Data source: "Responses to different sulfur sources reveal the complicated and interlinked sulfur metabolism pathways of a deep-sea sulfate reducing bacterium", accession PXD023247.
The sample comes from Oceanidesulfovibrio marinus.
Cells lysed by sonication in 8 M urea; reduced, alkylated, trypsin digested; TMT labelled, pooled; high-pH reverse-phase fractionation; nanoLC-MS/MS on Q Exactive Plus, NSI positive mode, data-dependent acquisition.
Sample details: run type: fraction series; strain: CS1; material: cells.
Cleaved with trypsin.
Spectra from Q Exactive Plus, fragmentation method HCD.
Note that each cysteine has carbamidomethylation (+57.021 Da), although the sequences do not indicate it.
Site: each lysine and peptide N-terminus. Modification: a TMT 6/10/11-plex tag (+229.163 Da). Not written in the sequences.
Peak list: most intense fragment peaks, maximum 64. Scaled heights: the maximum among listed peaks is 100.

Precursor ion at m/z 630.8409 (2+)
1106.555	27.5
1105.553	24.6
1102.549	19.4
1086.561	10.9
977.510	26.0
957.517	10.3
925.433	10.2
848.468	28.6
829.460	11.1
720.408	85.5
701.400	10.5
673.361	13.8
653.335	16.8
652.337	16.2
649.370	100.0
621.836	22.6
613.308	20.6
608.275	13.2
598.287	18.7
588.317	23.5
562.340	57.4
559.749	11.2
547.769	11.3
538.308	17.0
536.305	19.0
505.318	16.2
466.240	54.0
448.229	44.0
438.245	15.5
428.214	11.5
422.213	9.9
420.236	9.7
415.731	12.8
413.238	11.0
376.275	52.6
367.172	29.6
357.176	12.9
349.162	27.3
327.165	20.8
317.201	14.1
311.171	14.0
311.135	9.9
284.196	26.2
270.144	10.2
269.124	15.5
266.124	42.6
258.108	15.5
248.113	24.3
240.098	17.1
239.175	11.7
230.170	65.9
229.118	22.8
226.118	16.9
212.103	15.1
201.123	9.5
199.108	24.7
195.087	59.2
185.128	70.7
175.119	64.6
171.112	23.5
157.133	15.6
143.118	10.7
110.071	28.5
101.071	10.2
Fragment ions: 175.119: y1 +R, 673.361: y6, 317.201: b1 +S, 588.317: b4 +AAQ[Deamidated], 701.400: b5 +L, 829.460: b6 +Q, 957.517: b8 +GA, 1086.561: b9 +E, 428.214: y8-H2O(2+), 621.836: p-H2O(2+), 101.071: Imm-Q, 230.170: intact tag
Match: SAAQ[Deamidated]LQGAER
Estimated confidence: 75%
Could also be: another sequence or form [25%]
Precursor neutral mass: 1259.667 Da